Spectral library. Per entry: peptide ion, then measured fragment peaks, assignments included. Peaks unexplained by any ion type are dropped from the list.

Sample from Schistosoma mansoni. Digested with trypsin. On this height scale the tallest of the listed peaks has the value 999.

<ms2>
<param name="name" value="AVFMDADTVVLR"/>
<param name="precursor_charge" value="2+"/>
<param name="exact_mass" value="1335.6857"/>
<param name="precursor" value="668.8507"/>
<peak_mz>120.081 888.479 143.118 175.119 773.453 587.388 1019.518 171.112 1166.587 702.417 201.123 173.128 183.113 217.082 288.202 343.198</peak_mz>
<rel>999 409 300 250 229 212 206 191 135 87 73 56 55 50 49 32</rel>
<label>"imm. F" "y8" "a2" "y1" "y7" "y5" "y9" "b2" "y10" "y6" "internal TV" "internal TV-CO" "internal TV-H2O" "internal DT" "y2" "y6-NH3++"</label>
</ms2>
ID confidence: 0.99

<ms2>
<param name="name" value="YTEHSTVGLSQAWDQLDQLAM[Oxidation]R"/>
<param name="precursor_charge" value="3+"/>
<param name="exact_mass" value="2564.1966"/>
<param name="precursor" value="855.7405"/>
<peak_mz>1105.534 1227.609 1041.535 749.361 988.474 862.442 685.362 1274.600 875.390 393.191 926.504 634.334 570.336 990.502 1057.490 818.368 244.093 1291.607 216.098 798.448 1298.641 1185.548 322.155 800.357 329.194 970.460 701.289 185.128 506.276 201.124 1203.555 287.134 258.124 719.302 617.308 357.178 1460.664 442.277 1257.560 973.475</peak_mz>
<rel>999 952 948 709 637 559 550 535 513 478 464 438 431 429 390 361 325 319 271 245 214 204 200 195 173 146 139 130 125 125 121 106 104 102 101 96 94 91 79 78</rel>
<label>"y9" "y10-CH4SO" "y9-CH4SO" "y6" "b9" "y7" "y6-CH4SO" "b12" "b8" "y3" "y8-CH4SO" "y5" "y5-CH4SO" "y8" "b10-H2O" "b7" "internal DQ" "y10" "internal SQ" "y7-CH4SO" "y11-CH4SO" "b11-H2O" "y2" "b7-H2O" "y3-CH4SO" "b9-H2O" "b6-H2O" "internal LA" "y4" "internal TV" "b11" "internal SQA" "internal AW" "b6" "y5-NH3" "internal DQL" "b13" "y4-CH4SO" "b12-NH3" "y8-NH3"</label>
</ms2>
ID confidence: 0.99

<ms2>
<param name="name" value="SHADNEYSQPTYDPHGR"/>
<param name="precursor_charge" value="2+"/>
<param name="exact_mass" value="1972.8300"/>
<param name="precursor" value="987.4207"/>
<peak_mz>466.252 942.443 225.099 1157.531 654.247 1032.399 296.136 1320.593 1014.391 411.163 817.306 175.119 232.141 449.226 197.103 1508.591 525.205 581.279 235.120 448.244 799.302 195.088 1070.492 207.088 278.125</peak_mz>
<rel>999 446 311 165 105 98 82 79 70 56 56 55 34 34 31 29 28 24 24 21 21 20 19 16 14</rel>
<label>"y4" "y8" "b2" "y10" "b6" "b9" "b3" "y11" "b9-H2O" "b4" "b7" "y1" "y2" "y4-NH3" "a2" "b13" "b5" "y5" "internal PH" "y4-H2O" "b7-H2O" "internal HG" "y9" "b2-H2O" "b3-H2O"</label>
</ms2>
ID confidence: 0.99

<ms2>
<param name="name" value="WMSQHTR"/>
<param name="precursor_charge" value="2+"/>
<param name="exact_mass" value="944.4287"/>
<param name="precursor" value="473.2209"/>
<peak_mz>628.316 159.092 759.355 290.133 175.119 413.226 276.167 541.285 84.045 110.072 611.292 112.087 464.707 610.310 104.053 396.198</peak_mz>
<rel>999 523 462 160 150 130 122 93 75 68 40 34 32 26 25 18</rel>
<label>"y5" "imm. W" "y6" "a2" "y1" "y3" "y2" "y4" "imm. Q-NH3" "imm. H" "y5-NH3" "imm. R-NH3" "precursor-NH3++" "y5-H2O" "imm. M" "y3-NH3"</label>
</ms2>
ID confidence: 0.99

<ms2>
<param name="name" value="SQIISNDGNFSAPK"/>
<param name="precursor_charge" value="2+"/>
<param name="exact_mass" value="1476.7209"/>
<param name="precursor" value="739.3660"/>
<peak_mz>216.098 1036.469 329.182 1149.552 244.166 720.370 199.072 949.437 199.181 835.393 402.235 129.102 1262.640 315.203 549.304 312.156 198.088 1018.464 120.081 1019.450 226.155 227.176 147.112 201.123 188.103 311.173 301.187 202.082</peak_mz>
<rel>999 490 346 312 175 174 89 87 78 77 57 54 53 48 44 27 27 26 26 25 20 19 19 17 15 13 12 10</rel>
<label>"b2" "y10" "b3" "y11" "y2" "y7" "b2-NH3" "y9" "internal II-CO" "y8" "y4" "y1-H2O" "y12" "y3" "y5" "b3-NH3" "b2-H2O" "y10-H2O" "imm. F" "y10-NH3" "y2-H2O" "internal II" "y1" "internal IS" "a2" "b3-H2O" "a3" "internal SN"</label>
</ms2>
ID confidence: 0.99